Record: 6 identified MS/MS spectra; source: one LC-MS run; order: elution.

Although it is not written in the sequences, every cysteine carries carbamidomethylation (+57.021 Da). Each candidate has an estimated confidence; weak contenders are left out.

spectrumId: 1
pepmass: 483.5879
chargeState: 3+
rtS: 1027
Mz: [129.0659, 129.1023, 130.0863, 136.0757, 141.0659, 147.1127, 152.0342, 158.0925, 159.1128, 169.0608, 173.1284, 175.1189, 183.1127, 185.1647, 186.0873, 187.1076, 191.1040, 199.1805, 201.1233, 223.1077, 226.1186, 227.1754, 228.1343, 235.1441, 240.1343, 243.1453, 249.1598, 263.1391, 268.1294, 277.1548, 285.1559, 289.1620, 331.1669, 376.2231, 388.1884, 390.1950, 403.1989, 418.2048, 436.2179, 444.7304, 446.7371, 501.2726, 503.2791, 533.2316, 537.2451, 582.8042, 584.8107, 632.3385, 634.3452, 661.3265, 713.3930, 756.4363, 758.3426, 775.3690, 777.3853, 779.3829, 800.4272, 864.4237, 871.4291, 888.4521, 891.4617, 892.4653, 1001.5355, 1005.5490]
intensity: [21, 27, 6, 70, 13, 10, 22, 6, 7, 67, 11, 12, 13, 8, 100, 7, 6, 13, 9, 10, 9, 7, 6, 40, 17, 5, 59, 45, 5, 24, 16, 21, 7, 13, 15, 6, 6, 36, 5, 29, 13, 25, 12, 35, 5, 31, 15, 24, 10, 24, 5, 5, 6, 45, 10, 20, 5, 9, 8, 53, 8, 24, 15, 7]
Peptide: GQVYILNKDEGGR
Estimated probability: 99%
Close rivals: -
Chemical formula: C62H101N19O21; Bonds covered: 10 of 12; Measured neutral mass: 1447.742 Da
Assignments:
175.1189 → y1 +R
289.1620 → y3 +GG
418.2048 → y4 +E
533.2316 → y5 +D
661.3265 → y6 +K
331.1669 → y6^2
775.3690 → y7 +N
388.1884 → y7^2
888.4521 → y8 +L
444.7304 → y8^2
1001.5355 → y9 +I
501.2726 → y9^2
582.8042 → y10^2 +Y
632.3385 → y11^2 +V
186.0873 → b2 +GQ
285.1559 → b3 +V
758.3426 → y7-NH3
871.4291 → y8-NH3
436.2179 → y8-NH3^2
169.0608 → b2-NH3
268.1294 → b3-NH3
158.0925 → a2
199.1805 → internal IL-CO
227.1754 → internal IL
228.1343 → internal QV
235.1441 → internal VY-CO
243.1453 → internal NK
249.1598 → internal YI-CO
263.1391 → internal VY
277.1548 → internal YI
376.2231 → internal VYI
136.0757 → imm(Y)

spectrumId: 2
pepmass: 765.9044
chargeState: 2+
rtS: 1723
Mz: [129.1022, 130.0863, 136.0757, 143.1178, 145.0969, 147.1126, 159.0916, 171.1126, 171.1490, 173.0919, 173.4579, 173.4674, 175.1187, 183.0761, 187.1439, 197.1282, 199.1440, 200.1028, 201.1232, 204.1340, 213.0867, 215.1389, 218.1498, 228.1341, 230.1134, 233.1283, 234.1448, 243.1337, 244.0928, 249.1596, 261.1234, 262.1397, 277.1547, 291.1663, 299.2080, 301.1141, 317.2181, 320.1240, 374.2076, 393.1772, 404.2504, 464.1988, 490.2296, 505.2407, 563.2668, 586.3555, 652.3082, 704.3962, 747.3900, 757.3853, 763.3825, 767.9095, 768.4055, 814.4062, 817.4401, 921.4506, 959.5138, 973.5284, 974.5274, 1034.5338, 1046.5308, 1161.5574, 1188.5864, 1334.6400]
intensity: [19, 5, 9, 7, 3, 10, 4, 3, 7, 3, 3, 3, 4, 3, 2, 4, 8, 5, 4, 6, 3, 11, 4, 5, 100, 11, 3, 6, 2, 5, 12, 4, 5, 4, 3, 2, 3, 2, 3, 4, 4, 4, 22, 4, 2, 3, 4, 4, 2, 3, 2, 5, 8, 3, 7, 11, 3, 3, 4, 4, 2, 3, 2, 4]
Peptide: KLQDGEITAEDLAK
Estimated probability: 90%
Close rivals: -
Chemical formula: C65H111N17O25; Bonds covered: 5 of 13; Measured neutral mass: 1529.794 Da
Assignments:
147.1126 → y1 +K
218.1498 → y2 +A
747.3900 → y7
1046.5308 → y10 +GEI
1161.5574 → y11 +D
129.1022 → y1-H2O
130.0863 → y1-NH3
201.1232 → y2-NH3
757.3853 → parent-NH3^2

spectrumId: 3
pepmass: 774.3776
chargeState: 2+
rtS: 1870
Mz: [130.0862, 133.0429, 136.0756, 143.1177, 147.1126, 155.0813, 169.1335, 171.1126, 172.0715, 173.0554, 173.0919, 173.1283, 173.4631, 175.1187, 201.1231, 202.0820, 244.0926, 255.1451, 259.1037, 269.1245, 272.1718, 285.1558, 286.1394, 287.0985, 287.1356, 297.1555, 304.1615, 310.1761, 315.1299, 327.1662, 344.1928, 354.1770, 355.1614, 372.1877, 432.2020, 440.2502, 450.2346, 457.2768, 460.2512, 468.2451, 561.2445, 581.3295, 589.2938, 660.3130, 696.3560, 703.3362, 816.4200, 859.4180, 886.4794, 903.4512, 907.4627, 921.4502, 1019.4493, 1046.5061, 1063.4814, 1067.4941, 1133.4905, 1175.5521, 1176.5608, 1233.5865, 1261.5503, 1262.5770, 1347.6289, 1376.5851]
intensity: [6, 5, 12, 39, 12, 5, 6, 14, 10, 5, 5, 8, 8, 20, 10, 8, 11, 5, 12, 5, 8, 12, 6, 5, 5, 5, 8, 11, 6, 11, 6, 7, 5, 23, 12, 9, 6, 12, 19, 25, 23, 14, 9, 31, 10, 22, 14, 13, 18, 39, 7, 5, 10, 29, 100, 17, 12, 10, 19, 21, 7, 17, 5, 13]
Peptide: LSNGICSLNEGVER
Estimated probability: 99%
Close rivals: -
Chemical formula: C62H106N20O24S; Bonds covered: 11 of 13; Measured neutral mass: 1546.741 Da
Assignments:
175.1187 → y1 +R
304.1615 → y2 +E
460.2512 → y4 +GV
589.2938 → y5 +E
703.3362 → y6 +N
816.4200 → y7 +L
903.4512 → y8 +S
1063.4814 → y9 +C
1176.5608 → y10 +I
1233.5865 → y11 +G
1347.6289 → y12 +N
201.1231 → b2 +LS
372.1877 → b4 +NG
287.1356 → y2-NH3
297.1555 → b3-H2O
354.1770 → b4-H2O
355.1614 → b4-NH3
468.2451 → b5-NH3
173.1283 → a2
344.1928 → a4
143.1177 → internal GI-CO
171.1126 → internal GI
172.0715 → internal NG
202.0820 → internal SN
244.0926 → internal NE
259.1037 → internal SNG
285.1558 → internal NGI
286.1394 → internal EGV
133.0429 → imm(C(cam))

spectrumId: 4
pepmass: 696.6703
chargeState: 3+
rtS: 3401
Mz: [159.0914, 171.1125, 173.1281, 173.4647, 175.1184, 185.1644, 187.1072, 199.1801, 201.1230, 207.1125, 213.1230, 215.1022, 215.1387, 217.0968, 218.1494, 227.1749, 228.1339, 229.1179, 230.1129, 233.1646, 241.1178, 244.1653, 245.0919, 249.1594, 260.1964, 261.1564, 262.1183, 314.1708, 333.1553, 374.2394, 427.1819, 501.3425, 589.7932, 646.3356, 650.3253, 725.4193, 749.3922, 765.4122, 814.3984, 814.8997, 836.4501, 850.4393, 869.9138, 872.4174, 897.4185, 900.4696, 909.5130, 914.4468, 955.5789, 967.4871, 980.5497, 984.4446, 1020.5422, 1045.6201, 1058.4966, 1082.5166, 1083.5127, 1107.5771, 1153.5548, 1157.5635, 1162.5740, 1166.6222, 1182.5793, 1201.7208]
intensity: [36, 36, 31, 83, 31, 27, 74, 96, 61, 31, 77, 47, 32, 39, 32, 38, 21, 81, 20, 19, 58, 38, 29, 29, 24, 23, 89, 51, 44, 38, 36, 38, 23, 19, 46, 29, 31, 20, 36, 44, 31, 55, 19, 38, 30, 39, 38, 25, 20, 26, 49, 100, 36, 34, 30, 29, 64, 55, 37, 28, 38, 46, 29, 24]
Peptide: FNAQSGDMAWAAEHVVGVAK
Estimated probability: 90%
Close rivals: -
Chemical formula: C92H138N26O28S; Bonds covered: 8 of 19; Measured neutral mass: 2086.989 Da
Assignments:
218.1494 → y2 +AK
374.2394 → y4 +GV
909.5130 → y9
980.5497 → y10 +A
1166.6222 → y11 +W
814.3984 → y16^2
262.1183 → b2 +FN
333.1553 → b3 +A
201.1230 → y2-NH3
869.9138 → y17-NH3^2
245.0919 → b2-NH3
228.1339 → internal GVA
159.0914 → imm(W)
814.8997 → y16^2+i
Likely also present: VALSGLTVAEQFR/2 at m/z 695.89, with b2 171.1125, y1 175.1184, y5 650.3253, y6 749.3922, y7 850.4393, y9 1020.5422, y10 1107.5771

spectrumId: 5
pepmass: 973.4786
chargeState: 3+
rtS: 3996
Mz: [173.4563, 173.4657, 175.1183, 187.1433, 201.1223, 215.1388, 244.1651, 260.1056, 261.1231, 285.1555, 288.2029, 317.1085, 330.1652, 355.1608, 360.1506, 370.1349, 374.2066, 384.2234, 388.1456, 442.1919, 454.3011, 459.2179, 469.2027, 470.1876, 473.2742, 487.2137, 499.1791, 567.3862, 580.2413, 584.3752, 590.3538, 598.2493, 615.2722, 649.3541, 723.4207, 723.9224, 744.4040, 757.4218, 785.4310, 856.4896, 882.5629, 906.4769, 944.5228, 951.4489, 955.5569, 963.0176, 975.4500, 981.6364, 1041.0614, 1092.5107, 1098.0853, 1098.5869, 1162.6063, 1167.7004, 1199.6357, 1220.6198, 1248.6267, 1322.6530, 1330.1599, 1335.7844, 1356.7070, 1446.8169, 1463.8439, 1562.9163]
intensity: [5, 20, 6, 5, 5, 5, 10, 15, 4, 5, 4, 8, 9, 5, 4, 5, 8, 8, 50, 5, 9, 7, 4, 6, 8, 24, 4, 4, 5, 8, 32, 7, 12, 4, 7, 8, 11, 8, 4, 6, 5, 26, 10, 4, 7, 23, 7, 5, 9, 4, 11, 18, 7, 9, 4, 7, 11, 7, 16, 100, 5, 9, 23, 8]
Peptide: VCYGDENGVIGWNVNVITTAAERPQR
Estimated probability: 90%
Close rivals: -
Chemical formula: C125H196N38O41S; Bonds covered: 8 of 25; Measured neutral mass: 2917.414 Da
Assignments:
175.1183 → y1 +R
906.4769 → y16^2
963.0176 → y17^2 +I
1041.0614 → y19^2 +GV
1098.0853 → y20^2 +N
1162.6063 → y21^2 +E
1248.6267 → y23^2 +GD
1330.1599 → y24^2 +Y
260.1056 → b2 +VC
1098.5869 → y20^2+i

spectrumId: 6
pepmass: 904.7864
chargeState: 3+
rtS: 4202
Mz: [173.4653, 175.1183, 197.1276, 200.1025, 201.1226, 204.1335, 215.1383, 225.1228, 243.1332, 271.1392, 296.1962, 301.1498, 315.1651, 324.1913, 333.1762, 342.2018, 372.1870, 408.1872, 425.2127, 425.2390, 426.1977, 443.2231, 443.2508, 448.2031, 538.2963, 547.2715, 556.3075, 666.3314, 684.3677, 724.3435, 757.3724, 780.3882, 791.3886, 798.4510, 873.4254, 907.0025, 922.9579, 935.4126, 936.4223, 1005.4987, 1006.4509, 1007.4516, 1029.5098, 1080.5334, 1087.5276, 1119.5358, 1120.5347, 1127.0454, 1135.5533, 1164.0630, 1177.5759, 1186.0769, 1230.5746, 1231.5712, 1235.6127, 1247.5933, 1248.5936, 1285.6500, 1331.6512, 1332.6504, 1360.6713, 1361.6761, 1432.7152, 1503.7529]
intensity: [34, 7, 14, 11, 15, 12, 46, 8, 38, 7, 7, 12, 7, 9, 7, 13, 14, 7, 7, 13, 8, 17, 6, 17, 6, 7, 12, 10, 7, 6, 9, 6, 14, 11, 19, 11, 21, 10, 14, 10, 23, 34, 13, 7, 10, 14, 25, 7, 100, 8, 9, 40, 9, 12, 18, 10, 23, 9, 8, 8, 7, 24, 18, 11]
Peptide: ELVTPDNVVWIDGSEEQIEDLRR
Estimated probability: 90%
Close rivals: -
Chemical formula: C117H186N32O42; Bonds covered: 9 of 22; Measured neutral mass: 2711.337 Da
Assignments:
175.1183 → y1 +R
1331.6512 → y11
666.3314 → y11^2
780.3882 → y13^2 +ID
873.4254 → y14^2 +W
922.9579 → y15^2 +V
1029.5098 → y17^2 +NV
1135.5533 → y19^2 +PD
1186.0769 → y20^2 +T
1235.6127 → y21^2 +V
243.1332 → b2 +EL
342.2018 → b3 +V
443.2508 → b4 +T
1127.0454 → y19-NH3^2
225.1228 → b2-H2O
324.1913 → b3-H2O
425.2390 → b4-H2O
215.1383 → a2
201.1226 → internal VT
426.1977 → internal PDNV
1332.6504 → y11+i

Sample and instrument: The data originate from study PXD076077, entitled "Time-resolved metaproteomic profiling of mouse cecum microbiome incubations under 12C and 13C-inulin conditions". The enzyme used for digestion was trypsin. The fragmentation method was HCD, and the measurements were made on Orbitrap Fusion.